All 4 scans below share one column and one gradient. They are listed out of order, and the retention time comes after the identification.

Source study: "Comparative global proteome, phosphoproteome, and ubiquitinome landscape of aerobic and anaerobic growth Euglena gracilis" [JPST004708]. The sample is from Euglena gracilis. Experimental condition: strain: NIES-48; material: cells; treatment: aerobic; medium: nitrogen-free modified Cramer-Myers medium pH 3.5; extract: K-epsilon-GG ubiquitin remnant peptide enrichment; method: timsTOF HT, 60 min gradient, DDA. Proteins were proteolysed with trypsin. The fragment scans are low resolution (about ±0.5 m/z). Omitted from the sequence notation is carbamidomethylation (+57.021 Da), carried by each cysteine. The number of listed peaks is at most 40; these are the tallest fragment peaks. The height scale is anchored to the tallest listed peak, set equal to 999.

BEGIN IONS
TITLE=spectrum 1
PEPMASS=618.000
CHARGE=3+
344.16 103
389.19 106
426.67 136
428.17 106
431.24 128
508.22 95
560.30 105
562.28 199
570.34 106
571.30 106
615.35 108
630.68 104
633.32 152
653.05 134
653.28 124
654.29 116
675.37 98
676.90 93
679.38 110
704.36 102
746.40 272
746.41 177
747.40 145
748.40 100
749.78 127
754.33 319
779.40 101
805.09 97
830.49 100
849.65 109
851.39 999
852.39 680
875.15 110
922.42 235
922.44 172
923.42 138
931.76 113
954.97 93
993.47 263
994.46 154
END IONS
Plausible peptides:
1) LGFILMAIAAPTEYWR - 99%
Fragment matches: y2-NH3 344.16, b4 431.24, y4 653.28, b6 675.37, b7 746.41, y5 754.33, b15-H2O 2+ 830.49, y6 851.39, y6 isotope 852.39, y7 922.42, y8 993.47, y8 isotope 994.46
Eluted at 60.1 min

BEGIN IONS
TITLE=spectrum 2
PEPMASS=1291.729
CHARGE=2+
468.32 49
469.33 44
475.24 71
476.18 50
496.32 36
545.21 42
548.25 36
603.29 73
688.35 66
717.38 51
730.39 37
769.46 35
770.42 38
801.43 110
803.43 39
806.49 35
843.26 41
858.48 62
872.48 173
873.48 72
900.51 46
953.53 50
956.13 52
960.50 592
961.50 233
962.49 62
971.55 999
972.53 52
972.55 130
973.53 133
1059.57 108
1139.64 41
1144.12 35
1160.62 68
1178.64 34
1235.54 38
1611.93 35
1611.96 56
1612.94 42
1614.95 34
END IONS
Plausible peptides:
1) LLGVLSM(ox)AAVPAGLITVPFIENVNK - 99%
Fragment matches: a5 468.32, b5 496.32, y5 603.29, b7 730.39, b8 801.43, y15 2+ 806.49, b9 872.48, b9 isotope 873.48, b10-H2O 953.53, y8 960.50, y8 isotope 961.50, b10 971.55, b10 isotope 972.53, y9 1059.57, b12 1139.64, y10 1160.62, y15 1611.96, y15 isotope 1612.94
Eluted at 59.8 min

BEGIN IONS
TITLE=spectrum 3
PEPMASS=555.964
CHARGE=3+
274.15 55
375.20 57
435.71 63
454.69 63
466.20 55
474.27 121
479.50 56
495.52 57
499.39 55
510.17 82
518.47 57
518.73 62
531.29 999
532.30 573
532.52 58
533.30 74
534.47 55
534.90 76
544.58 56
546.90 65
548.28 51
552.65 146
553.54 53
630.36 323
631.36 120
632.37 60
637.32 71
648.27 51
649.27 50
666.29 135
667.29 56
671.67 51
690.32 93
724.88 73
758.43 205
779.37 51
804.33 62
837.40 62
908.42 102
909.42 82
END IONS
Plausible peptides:
1) AESKYSIEQVGVTVR - 99%
Fragment matches: y2 274.15, y3 375.20, b8 2+ 454.69, y4 474.27, b9-NH3 2+ or b9-H2O 2+ 510.17, b9 2+ 518.73, y5 531.29, y6 630.36, y6 isotope 631.36, b6-H2O 648.27, b6 666.29, b6 isotope 667.29, y12 2+ 690.32, y7 758.43, b7 779.37, b8 908.42
Eluted at 25.0 min

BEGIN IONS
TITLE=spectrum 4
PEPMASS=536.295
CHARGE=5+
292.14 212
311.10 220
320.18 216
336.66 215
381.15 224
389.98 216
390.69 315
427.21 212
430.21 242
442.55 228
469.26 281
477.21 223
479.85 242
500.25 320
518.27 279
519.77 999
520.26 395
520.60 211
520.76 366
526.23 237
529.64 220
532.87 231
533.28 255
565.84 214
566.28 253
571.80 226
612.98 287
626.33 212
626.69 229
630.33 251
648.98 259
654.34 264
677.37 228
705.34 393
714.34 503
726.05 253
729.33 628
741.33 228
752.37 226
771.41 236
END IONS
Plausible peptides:
1) (pyro)-QATPKYGLIYHATLVGQAKANHKGK - 99%
Fragment matches: b6 2+ 336.66, b4 381.15, y4 469.26, y10 2+ 519.77, parent-H2O 5+ 532.87, y5-NH3 or b16 3+ 566.28, y6 654.34, b13-H2O 2+ 705.34, b13 2+ 714.34, b7 729.33
Eluted at 24.1 min